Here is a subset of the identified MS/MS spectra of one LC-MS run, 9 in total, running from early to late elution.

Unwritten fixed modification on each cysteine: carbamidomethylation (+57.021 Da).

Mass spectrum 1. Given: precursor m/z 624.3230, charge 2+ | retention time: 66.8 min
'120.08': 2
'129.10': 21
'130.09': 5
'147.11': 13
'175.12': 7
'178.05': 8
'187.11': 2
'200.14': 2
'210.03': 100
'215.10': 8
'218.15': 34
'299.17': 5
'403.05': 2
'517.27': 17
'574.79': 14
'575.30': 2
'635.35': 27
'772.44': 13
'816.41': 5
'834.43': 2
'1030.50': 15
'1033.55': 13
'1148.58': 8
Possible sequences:
1. VDGGFSVRPDAK (good)
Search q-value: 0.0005
Protein match: Methyl-accepting chemotaxis protein McpG (mcpG, Q88N45)
Residues: 103-114
Order not fixed by the main ion series: G3-F5, S6-D10
Fragment annotation: [(120.08, "F immonium"), (129.10, "y1-H2O"), (130.09, "y1-NH3"), (147.11, "y1"), (187.11, "a2"), (200.14, "y2-H2O"), (215.10, "b2"), (218.15, "y2"), (517.27, "y10++"), (574.79, "y11++"), (772.44, "y7"), (1030.50, "b10"), (1033.55, "y10"), (1148.58, "y11")]

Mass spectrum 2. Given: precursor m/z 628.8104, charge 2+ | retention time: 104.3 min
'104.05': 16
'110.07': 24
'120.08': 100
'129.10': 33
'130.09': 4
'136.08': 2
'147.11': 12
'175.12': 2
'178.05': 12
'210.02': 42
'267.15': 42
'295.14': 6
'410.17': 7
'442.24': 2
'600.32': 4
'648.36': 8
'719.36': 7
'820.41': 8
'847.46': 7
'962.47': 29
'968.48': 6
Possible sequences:
1. FFDAQTGTEIK (good)
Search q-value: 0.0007
Protein match: HTH hxlR-type domain-containing protein (PP_2987, Q88IL2)
Residues: 112-122
Order not fixed by the main ion series: A4-Q5, T6-I10
Fragment annotation: [(120.08, "F immonium"), (129.10, "y1-H2O"), (130.09, "y1-NH3"), (147.11, "y1"), (267.15, "a2"), (295.14, "b2"), (410.17, "b3"), (648.36, "y6"), (847.46, "y8"), (962.47, "y9")]

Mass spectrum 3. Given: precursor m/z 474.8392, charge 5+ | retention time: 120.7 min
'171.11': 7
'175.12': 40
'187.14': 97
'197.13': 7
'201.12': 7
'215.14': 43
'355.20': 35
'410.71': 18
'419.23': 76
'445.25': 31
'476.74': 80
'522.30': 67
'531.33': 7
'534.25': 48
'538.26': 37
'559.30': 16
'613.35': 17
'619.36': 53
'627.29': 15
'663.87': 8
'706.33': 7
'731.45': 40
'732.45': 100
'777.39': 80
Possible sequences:
1. PTLLQHAQIDWDDQGRPHSR (good)
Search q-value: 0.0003
Protein match: tRNA 5-methylaminomethyl-2-thiouridine biosynthesis bifunctional protein MnmC (mnmC, Q88M24)
Residues: 2-21
Order not fixed by the main ion series: P1-Q8, I9-D10, G15-S19
Fragment annotation: [(171.11, "a2"), (175.12, "y1"), (355.20, "y6++"), (410.71, "y7-NH3++"), (419.23, "y7++"), (445.25, "b8++"), (476.74, "y8++"), (534.25, "y9++"), (559.30, "b10++"), (627.29, "y10++")]

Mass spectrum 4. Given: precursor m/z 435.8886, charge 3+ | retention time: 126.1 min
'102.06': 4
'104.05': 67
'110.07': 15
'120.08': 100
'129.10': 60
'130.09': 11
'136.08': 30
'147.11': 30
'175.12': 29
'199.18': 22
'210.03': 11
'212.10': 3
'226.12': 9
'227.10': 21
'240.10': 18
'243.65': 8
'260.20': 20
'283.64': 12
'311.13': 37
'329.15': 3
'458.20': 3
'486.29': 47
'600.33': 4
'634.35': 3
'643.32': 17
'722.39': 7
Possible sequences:
1. EQAFVMNPEIK (firm)
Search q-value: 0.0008
Protein match: Elongation factor Ts (tsf, Q88MH9)
Residues: 233-243
Order not fixed by the main ion series: E1-A3, F4-M6, P8-E9
Fragment annotation: [(102.06, "a1"), (104.05, "M immonium"), (120.08, "F immonium"), (129.10, "y1-H2O"), (130.09, "y1-NH3"), (147.11, "y1"), (212.10, "NP internal"), (227.10, "PE internal"), (240.10, "b2-H2O"), (243.65, "y4++"), (260.20, "y2"), (311.13, "b3-H2O"), (329.15, "b3"), (458.20, "b4-H2O"), (486.29, "y4"), (600.33, "y5")]

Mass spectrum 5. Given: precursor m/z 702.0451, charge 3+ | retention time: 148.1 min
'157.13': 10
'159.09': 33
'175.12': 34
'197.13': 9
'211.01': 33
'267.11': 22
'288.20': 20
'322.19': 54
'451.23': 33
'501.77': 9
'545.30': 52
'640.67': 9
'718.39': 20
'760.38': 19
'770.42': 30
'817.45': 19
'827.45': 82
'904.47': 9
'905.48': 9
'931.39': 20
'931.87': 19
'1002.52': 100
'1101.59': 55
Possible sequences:
1. ALHEPAVWVVGEGDKVELR (good)
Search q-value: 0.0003
Protein match: HlyD family secretion protein (PP_5175, Q88CK5)
Residues: 294-312
Order not fixed by the main ion series: A1-L2, P5-V7, G11-E17
Fragment annotation: [(157.13, "a2"), (159.09, "W immonium"), (175.12, "y1"), (267.11, "HE internal"), (288.20, "y2"), (322.19, "b3"), (451.23, "b4"), (501.77, "y9++"), (640.67, "y17+++"), (718.39, "b7"), (770.42, "y14-NH3++"), (827.45, "y15++"), (904.47, "b8"), (1002.52, "y9"), (1101.59, "y10")]

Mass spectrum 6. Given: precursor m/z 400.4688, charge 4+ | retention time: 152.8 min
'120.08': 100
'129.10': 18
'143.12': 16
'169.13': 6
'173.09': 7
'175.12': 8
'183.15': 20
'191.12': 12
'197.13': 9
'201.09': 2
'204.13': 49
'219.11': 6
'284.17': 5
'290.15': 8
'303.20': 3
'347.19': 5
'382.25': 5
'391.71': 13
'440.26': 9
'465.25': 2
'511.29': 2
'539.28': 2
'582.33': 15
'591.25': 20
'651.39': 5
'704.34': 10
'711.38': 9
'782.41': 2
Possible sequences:
1. EKLGELFAEAVQHK (good)
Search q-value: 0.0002
Protein match: Putative NAD(P)H nitroreductase (PP_4506, Q88EF9)
Residues: 56-69
Order not fixed by the main ion series: E1-L6, V11-Q12, H13-K14
Fragment annotation: [(120.08, "F immonium"), (129.10, "y1-H2O"), (173.09, "AE-CO internal"), (191.12, "FA-CO internal"), (201.09, "AE internal"), (219.11, "FA internal"), (284.17, "y2"), (347.19, "y6-H2O++"), (391.71, "y7++"), (465.25, "y8++"), (511.29, "y4"), (539.28, "b5-H2O"), (582.33, "y5"), (711.38, "y6"), (782.41, "y7")]

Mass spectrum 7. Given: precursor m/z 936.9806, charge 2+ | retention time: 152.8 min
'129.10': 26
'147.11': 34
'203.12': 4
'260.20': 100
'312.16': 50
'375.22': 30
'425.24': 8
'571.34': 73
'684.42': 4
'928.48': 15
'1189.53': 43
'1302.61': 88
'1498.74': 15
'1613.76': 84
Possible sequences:
1. MVEMLNRGEELPVDLK (good)
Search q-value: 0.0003
Protein match: Fumarate hydratase class I (PP_0897, Q88PF3)
Residues: 353-368
Order not fixed by the main ion series: M1-E10, P12-V13
Fragment annotation: [(129.10, "y1-H2O"), (147.11, "y1"), (203.12, "a2"), (260.20, "y2"), (312.16, "PVD internal"), (375.22, "y3"), (425.24, "LPVD internal"), (571.34, "y5"), (684.42, "y6"), (1189.53, "b10"), (1302.61, "b11"), (1498.74, "b13"), (1613.76, "b14")]

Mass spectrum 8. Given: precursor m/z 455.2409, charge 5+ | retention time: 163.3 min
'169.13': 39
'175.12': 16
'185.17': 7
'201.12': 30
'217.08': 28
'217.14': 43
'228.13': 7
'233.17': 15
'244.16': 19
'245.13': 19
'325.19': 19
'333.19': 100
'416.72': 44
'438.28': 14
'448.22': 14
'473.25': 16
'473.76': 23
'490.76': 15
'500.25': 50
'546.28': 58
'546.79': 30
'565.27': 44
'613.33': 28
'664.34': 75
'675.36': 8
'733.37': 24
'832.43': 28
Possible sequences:
1. TDLDKGAHGITAFIVERDWK (good)
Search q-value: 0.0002
Protein match: Isovaleryl-CoA dehydrogenase, mitochondrial (ivd, Q88FM5)
Residues: 177-196
Order not fixed by the main ion series: T1-D2, L3-A12, E16-R17, W19-K20
Fragment annotation: [(217.08, "b2"), (333.19, "y2"), (416.72, "y6++"), (448.22, "y3"), (473.25, "y7++"), (500.25, "VERD internal"), (546.28, "b11-H2O++"), (546.79, "y8++"), (664.34, "b13++"), (733.37, "y5"), (832.43, "y6")]

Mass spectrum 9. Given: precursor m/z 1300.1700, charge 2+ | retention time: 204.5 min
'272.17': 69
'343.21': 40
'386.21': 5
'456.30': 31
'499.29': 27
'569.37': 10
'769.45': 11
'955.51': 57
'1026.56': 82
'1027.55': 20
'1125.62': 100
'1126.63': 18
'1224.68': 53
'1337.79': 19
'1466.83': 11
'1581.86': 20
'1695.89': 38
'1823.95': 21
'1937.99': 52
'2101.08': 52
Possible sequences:
1. IATNVYNQNDELVVAGEAEILAPR (firm)
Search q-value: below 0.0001
Protein match: MaoC-like domain-containing protein (PP_4552, Q88EB4)
Residues: 117-140
Order not fixed by the main ion series: I1-V5, G16-E17, A18-E19, P23-R24
Fragment annotation: [(272.17, "y2"), (343.21, "y3"), (386.21, "ATNV internal"), (456.30, "y4"), (499.29, "b5"), (569.37, "y5"), (769.45, "y7"), (955.51, "y9"), (1026.56, "y10"), (1125.62, "y11"), (1224.68, "y12"), (1337.79, "y13"), (1466.83, "y14"), (1581.86, "y15"), (1695.89, "y16"), (1823.95, "y17"), (1937.99, "y18"), (2101.08, "y19")]

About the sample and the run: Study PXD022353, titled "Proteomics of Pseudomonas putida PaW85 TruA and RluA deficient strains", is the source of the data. Organism: Pseudomonas putida KT2440. Sample details: strain: PaW85 (KT2440 isogenic); material: whole cells; genotype: wild type; medium: M9 glucose + casamino acids; time: mid-log phase. Protease for the digest: trypsin. The measurements were made on LTQ Orbitrap XL.